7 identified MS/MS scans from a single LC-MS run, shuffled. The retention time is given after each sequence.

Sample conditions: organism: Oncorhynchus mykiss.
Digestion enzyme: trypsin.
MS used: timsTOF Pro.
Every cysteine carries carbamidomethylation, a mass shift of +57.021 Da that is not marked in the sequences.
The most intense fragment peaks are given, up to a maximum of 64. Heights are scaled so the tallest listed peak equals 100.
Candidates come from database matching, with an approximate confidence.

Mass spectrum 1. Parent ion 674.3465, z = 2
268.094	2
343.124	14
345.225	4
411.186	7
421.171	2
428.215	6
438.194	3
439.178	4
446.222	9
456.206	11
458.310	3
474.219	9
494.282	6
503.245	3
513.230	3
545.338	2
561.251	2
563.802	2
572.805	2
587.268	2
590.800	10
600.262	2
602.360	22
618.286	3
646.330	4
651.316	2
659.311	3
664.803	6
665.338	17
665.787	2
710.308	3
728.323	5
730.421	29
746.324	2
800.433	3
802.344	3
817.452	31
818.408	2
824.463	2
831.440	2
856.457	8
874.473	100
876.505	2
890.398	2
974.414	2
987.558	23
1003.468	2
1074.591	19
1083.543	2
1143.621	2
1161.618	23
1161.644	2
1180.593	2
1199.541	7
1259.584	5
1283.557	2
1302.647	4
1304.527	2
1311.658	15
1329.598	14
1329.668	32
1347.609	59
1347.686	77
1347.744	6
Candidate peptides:
- GESSLGSQGSLGLR 99%
Peak assignments:
345.23  y3
458.31  y4
545.34  y5
602.36  y6
730.42  y7
817.45  y8
874.47  y9
987.56  y10
494.28  y10++
1074.59  y11
1161.62  y12
474.22  b5
746.32  b8
1003.47  b11
800.43  y8-NH3
856.46  y9-H2O
1143.62  y12-H2O
572.81  y12-NH3++
343.12  b4-H2O
456.21  b5-H2O
513.23  b6-H2O
600.26  b7-H2O
728.32  b8-H2O
446.22  a5
665.34  parent-H2O++
1347.69  parent
Recorded at 22.5 min

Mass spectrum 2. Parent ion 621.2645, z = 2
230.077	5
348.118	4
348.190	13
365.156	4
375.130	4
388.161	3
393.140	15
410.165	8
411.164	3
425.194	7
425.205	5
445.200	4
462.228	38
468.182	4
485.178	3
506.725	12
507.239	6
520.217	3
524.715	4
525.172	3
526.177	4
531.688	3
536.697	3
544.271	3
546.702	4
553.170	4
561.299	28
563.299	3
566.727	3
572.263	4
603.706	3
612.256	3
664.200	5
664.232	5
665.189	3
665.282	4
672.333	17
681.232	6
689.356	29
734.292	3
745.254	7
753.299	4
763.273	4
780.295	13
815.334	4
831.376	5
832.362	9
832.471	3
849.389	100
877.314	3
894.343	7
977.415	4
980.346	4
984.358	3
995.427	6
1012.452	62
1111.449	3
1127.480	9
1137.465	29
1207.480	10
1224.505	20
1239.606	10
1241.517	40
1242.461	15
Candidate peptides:
- NDYCQVNSNK 99%
Peak assignments:
348.19  y3
462.23  y4
561.30  y5
689.36  y6
849.39  y7
425.19  y7++
1012.45  y8
506.73  y8++
1127.48  y9
230.08  b2
393.14  b3
553.17  b4
681.23  b5
780.30  b6
894.34  b7
445.20  y4-NH3
544.27  y5-NH3
672.33  y6-NH3
831.38  y7-H2O
832.36  y7-NH3
995.43  y8-NH3
375.13  b3-H2O
664.20  b5-NH3
763.27  b6-NH3
877.31  b7-NH3
525.17  a4
612.26  parent-H2O++
1241.52  parent
Recorded at 8.0 min

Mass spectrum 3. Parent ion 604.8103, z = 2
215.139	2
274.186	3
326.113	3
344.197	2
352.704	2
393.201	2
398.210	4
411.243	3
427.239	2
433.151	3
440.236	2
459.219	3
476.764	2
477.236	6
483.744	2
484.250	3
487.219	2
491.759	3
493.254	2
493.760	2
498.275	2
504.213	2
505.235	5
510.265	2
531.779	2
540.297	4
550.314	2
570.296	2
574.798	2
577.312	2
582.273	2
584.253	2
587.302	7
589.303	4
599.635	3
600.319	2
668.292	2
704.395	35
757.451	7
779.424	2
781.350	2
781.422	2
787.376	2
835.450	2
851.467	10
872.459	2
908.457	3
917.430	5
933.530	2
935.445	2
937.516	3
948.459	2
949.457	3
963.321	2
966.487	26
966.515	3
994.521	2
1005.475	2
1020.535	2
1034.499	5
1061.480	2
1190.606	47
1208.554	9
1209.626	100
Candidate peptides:
- ELDFVGHHVR 99%
Peak assignments:
274.19  y2
411.24  y3
704.40  y6
352.70  y6++
851.47  y7
966.49  y8
483.74  y8++
540.30  y9++
505.24  b4
935.45  b8
1034.50  b9
949.46  y8-NH3
531.78  y9-NH3++
487.22  b4-H2O
917.43  b8-H2O
459.22  b8-H2O++
215.14  a2
477.24  a4
Recorded at 18.7 min

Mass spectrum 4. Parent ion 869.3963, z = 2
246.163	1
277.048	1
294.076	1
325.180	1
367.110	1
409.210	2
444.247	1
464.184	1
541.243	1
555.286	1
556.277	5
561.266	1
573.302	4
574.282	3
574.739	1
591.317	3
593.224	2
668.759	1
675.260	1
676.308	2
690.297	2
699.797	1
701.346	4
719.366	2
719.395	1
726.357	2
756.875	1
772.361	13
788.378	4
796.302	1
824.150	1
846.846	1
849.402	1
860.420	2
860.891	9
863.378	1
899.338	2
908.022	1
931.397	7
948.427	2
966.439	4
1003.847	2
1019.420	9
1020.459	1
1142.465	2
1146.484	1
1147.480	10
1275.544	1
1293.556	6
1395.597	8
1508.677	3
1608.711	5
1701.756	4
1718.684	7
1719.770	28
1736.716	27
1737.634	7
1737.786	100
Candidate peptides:
- QTITFQSCPNDEAAR 99%
Peak assignments:
561.27  y5
772.36  y7
1019.42  y9
1147.48  y10
1395.60  y12
1508.68  y13
444.25  b4
591.32  b5
719.37  b6
966.44  b8
573.30  b5-H2O
574.28  b5-NH3
948.43  b8-H2O
1275.54  b11-NH3
860.89  parent-NH3++
1737.79  parent
Recorded at 21.2 min

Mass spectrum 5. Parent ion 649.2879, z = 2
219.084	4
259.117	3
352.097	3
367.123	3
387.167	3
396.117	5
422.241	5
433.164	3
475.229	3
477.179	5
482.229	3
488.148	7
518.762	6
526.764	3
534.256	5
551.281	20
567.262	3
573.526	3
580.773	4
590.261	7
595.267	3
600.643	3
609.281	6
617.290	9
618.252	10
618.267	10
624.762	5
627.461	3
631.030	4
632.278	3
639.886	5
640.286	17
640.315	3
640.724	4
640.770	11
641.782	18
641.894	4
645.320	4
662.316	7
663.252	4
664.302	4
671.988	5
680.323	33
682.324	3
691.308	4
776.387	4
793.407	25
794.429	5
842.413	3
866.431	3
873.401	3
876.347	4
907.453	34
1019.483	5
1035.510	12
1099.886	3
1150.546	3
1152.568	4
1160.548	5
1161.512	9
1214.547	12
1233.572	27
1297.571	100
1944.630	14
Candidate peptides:
- M[+15.9949]DQNLEEFQK 99%
Peak assignments:
422.24  y3
551.28  y4
680.32  y5
793.41  y6
907.45  y7
1035.51  y8
1150.55  y9
618.25  b5
876.35  b7
534.26  y4-NH3
662.32  y5-H2O
776.39  y6-NH3
567.26  y9-NH3++
488.15  b4-NH3
590.26  a5
617.29  parent-CH4SO++
640.29  parent-H2O++
640.77  parent-NH3++
1297.57  parent
Recorded at 18.4 min

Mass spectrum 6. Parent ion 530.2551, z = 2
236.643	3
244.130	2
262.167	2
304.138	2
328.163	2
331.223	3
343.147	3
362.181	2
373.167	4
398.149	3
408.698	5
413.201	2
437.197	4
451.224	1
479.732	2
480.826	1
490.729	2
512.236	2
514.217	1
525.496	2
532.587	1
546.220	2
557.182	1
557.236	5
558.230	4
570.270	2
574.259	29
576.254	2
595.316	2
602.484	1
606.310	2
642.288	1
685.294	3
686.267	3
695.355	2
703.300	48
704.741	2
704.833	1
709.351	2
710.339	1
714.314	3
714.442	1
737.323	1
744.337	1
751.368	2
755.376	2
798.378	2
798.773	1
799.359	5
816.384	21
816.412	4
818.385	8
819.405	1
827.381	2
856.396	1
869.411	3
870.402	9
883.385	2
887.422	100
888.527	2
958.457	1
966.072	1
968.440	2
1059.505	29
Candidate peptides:
- TAALEHMMR 99%
Peak assignments:
437.20  y3
574.26  y4
703.30  y5
816.38  y6
408.70  y6++
887.42  y7
958.46  y8
479.73  y8++
244.13  b3
557.24  y4-NH3
685.29  y5-H2O
686.27  y5-NH3
343.15  y5-H2O++
798.38  y6-H2O
799.36  y6-NH3
869.41  y7-H2O
870.40  y7-NH3
1059.51  parent
398.15  int. EHM
Recorded at 15.6 min

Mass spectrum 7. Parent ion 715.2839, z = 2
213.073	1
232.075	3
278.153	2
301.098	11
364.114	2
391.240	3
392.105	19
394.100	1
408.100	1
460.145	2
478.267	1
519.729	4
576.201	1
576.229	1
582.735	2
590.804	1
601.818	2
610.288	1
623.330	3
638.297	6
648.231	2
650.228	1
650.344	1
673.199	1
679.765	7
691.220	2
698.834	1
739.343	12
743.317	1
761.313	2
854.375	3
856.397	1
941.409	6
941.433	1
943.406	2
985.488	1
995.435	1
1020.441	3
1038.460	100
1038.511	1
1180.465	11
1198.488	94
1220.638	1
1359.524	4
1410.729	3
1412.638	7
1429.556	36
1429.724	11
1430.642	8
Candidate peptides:
- ACCPSDTCSLMK 99%
Peak assignments:
278.15  y2
391.24  y3
478.27  y4
638.30  y5
739.34  y6
854.38  y7
941.41  y8
1038.46  y9
519.73  y9++
1198.49  y10
679.77  y11++
232.08  b2
392.11  b3
576.20  b5
691.22  b6
1020.44  y9-H2O
1180.47  y10-H2O
673.20  b6-H2O
364.11  a3
1429.56  parent
648.23  int. PSDTCS
Recorded at 17.8 min